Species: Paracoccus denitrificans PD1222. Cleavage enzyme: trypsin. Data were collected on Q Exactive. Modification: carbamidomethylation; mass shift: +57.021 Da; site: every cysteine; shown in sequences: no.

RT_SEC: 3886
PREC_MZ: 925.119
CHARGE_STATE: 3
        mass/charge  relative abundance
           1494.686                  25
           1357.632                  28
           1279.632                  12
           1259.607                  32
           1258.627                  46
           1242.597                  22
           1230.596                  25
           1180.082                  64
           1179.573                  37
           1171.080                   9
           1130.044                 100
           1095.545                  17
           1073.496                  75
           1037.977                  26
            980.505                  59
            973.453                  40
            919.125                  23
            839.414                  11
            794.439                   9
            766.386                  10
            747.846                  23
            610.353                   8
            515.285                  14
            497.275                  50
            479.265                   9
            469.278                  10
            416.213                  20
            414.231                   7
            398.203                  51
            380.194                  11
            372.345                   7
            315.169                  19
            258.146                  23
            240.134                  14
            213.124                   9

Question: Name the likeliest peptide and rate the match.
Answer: TGVGTVIAEGKEHHDFDGETYILER (almost certain)

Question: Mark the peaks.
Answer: 240.134 -> b3-H2O, 258.146 -> b3, 315.169 -> b4, 398.203 -> b5-H2O, 416.213 -> b5, 497.275 -> b6-H2O, 515.285 -> b6, 610.353 -> b7-H2O, 747.846 -> y12^2, 766.386 -> b15^2, 794.439 -> y6, 919.125 -> parent-H2O^3, 973.453 -> y16^2, 980.505 -> y8, 1037.977 -> y17^2, 1073.496 -> y18^2, 1095.545 -> y9, 1130.044 -> y19^2, 1171.080 -> y20-NH3^2, 1179.573 -> y20^2, 1180.082 -> y20^2 isotope, 1242.597 -> y10, 1258.627 -> y22^2, 1357.632 -> y11, 1494.686 -> y12

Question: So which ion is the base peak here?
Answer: Peak m/z 1130.044 -> y19^2: the last 19 residues (IAEGKEHHDFDGETYILER), charge 2+.

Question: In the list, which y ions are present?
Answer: y6, y8, y9, y10, y11, y12, y16, y17, y18, y19, y20 and y22.

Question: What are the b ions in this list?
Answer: b3, b4, b5, b6 and b15.

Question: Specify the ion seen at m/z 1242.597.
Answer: The signal at m/z 1242.597 is annotated y10: the last 10 residues (FDGETYILER), charge 1+.